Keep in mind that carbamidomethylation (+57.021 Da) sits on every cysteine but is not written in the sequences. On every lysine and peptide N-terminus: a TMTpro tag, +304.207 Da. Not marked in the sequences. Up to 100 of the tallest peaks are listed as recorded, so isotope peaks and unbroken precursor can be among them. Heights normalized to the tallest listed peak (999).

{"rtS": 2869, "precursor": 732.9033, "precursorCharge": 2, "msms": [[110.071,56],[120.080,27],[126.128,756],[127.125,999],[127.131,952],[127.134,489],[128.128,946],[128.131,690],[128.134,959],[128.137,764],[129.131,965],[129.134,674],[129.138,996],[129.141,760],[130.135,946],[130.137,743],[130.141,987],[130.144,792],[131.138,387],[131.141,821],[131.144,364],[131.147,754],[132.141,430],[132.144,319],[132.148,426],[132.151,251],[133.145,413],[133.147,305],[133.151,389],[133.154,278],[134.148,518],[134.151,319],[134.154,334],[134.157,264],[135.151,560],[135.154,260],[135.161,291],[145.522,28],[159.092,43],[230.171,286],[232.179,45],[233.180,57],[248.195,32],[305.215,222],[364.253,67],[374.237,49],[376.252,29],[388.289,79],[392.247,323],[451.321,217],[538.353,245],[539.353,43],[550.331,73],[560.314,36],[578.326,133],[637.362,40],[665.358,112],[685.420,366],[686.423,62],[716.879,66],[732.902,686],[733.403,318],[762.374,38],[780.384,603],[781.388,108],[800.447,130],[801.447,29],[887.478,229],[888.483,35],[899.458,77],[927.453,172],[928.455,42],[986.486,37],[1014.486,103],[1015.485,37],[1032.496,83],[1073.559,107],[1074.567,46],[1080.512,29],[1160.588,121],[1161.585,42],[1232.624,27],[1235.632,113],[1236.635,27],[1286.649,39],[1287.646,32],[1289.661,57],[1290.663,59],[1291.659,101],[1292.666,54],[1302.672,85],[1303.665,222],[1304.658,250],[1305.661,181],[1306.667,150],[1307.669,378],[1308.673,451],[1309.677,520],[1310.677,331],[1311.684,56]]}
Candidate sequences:
- SWSDFSK, probability 0.99
Formula: C55[13C]14H103N11[15N]4O19; Monoisotopic mass: 1463.7906 Da; Precursor mass error: +1.0 ppm; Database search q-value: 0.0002; Organism: Homo sapiens; Neutral mass: 1463.792 Da
Peaks accounted for: 120.080 [imm F] | 126.128 [reporter ion] | 127.125 [reporter ion] | 127.131 [reporter ion] | 127.134 [reporter ion] | 128.128 [reporter ion] | 128.131 [reporter ion] | 128.134 [reporter ion] | 128.137 [reporter ion] | 129.131 [reporter ion] | 129.134 [reporter ion] | 129.138 [reporter ion] | 129.141 [reporter ion] | 130.135 [reporter ion] | 130.137 [reporter ion] | 130.141 [reporter ion] | 130.144 [reporter ion] | 131.138 [reporter ion] | 131.141 [reporter ion] | 131.144 [reporter ion] | 131.147 [reporter ion] | 132.141 [reporter ion] | 132.144 [reporter ion] | 132.148 [reporter ion] | 132.151 [reporter ion] | 133.145 [reporter ion] | 133.147 [reporter ion] | 133.151 [reporter ion] | 133.154 [reporter ion] | 134.148 [reporter ion] | 134.151 [reporter ion] | 134.154 [reporter ion] | 134.157 [reporter ion] | 135.151 [reporter ion] | 135.154 [reporter ion] | 135.161 [reporter ion] | 159.092 [imm W] | 305.215 [whole tag] | 364.253 [a1] | 392.247 [b1] | 451.321 [y1] | 538.353 [y2] | 539.353 [y2 iso1] | 550.331 [a2] | 560.314 [b2-H2O] | 578.326 [b2] | 637.362 [a3] | 665.358 [b3] | 685.420 [y3] | 686.423 [y3 iso1] | 732.902 [p^2] | 733.403 [p^2 iso1] | 762.374 [b4-H2O] | 780.384 [b4] | 781.388 [b4 iso1] | 800.447 [y4] | 801.447 [y4 iso1] | 887.478 [y5] | 888.483 [y5 iso1] | 899.458 [a5] | 927.453 [b5] | 928.455 [b5 iso1] | 986.486 [a6] | 1014.486 [b6] | 1015.485 [b6 iso1] | 1073.559 [y6] | 1074.567 [y6 iso1]

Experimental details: The specimen is from Homo sapiens. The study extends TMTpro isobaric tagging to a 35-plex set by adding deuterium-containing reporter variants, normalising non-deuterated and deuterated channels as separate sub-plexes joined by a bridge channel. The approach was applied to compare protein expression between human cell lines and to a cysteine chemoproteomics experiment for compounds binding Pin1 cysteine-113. The sample: material: cells. Protease for the digest: trypsin. Tandem mass spectra were obtained by HCD.